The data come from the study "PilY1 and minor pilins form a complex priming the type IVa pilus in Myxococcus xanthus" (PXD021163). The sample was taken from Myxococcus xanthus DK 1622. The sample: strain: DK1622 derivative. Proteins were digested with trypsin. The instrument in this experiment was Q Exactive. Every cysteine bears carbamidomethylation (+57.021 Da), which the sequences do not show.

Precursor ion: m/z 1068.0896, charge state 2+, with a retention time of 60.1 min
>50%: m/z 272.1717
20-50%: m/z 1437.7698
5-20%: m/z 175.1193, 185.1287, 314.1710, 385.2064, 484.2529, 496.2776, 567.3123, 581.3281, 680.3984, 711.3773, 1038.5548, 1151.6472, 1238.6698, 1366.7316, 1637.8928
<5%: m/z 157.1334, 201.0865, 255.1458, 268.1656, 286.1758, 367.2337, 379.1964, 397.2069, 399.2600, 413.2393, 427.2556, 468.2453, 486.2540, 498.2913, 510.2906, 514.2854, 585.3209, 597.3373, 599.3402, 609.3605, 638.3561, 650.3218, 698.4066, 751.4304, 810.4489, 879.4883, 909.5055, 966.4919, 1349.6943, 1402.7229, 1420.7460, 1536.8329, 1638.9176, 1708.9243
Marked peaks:
a2 157.1334
y1 175.1193
b2 185.1287
internal-AE 201.0865
y2-NH3 255.1458
y2 272.1717
a3 286.1758
b3 314.1710
internal-AELA 385.2064
a4 399.2600
b4 427.2556
y4 484.2529
b5 498.2913
y10-H2O²⁺ 567.3123
b6-H2O 581.3281
y5 597.3373
b6 599.3402
b7-H2O 680.3984
b7 698.4066
y6 711.3773
b8-H2O 751.4304
y7 810.4489
b9-H2O 879.4883
y8 909.5055
y9 1038.5548
y10 1151.6472
y11 1238.6698
y12-NH3 1349.6943
y12 1366.7316
y13-NH3 1420.7460
y13 1437.7698
y14 1536.8329
y15 1637.8928
y16 1708.9243
Rank 1: IAELATVAQSIEVVNLPDPR
Conf.: very high
Modified residues: none; Precursor mass error: +0.6 ppm; Bond coverage: 17 of 19; Taxon: Myxococcus xanthus; Measured neutral mass: 2134.165 Da; Residues whose order the peaks leave open: I1-A2, P17-D18